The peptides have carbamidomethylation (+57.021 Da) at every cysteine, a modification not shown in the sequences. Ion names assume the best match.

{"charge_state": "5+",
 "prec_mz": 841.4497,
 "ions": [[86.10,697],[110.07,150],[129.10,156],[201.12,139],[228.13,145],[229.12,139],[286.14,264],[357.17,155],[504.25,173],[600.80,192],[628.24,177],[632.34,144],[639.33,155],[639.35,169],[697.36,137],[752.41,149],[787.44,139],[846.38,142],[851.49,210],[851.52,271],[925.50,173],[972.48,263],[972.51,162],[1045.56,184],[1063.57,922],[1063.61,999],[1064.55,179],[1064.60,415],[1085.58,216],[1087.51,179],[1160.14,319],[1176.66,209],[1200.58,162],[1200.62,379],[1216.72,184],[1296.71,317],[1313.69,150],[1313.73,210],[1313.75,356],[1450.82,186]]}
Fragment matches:
y5: 639.35
y7 +VI: 851.49
y9 +PD: 1063.57
y10 +I: 1176.66
y11 +H: 1313.73
y16^2: 925.50
y20^2: 1160.14
y22^2 +CL: 1296.71
b3 +LGD: 286.14
b5 +FA: 504.25
b6 +K: 632.34
b9 +PEN: 972.48
b10 +I: 1085.58
b11 +D: 1200.58
b11^2: 600.80
b12 +L: 1313.69
y9-H2O: 1045.56
internal-LS: 201.12
internal-NI: 228.13
internal-ID: 229.12
L/I immonium: 86.10
H immonium: 110.07
Likeliest peptide: LGDFAKPENIDLAVQCLNELITNALHHIPDVITYLSR
Posterior probability: 90%
Lower-ranked matches: nothing close
Elemental formula: C188H300N50O57S
Calculated monoisotopic mass: 4202.1834 Da
Mass error: +6.8 ppm
Matched intensity: 55%
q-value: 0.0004
Protein: Squalene synthase (FDFT1, P37268)
Protein positions: 243-279
Organism: Homo sapiens

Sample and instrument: Taxon: Homo sapiens. The sample: material: induced pluripotent stem cells; strain: 32R1-P32. The peptides result from digestion with trypsin. The experiment used TripleTOF 5600 as its mass spectrometer.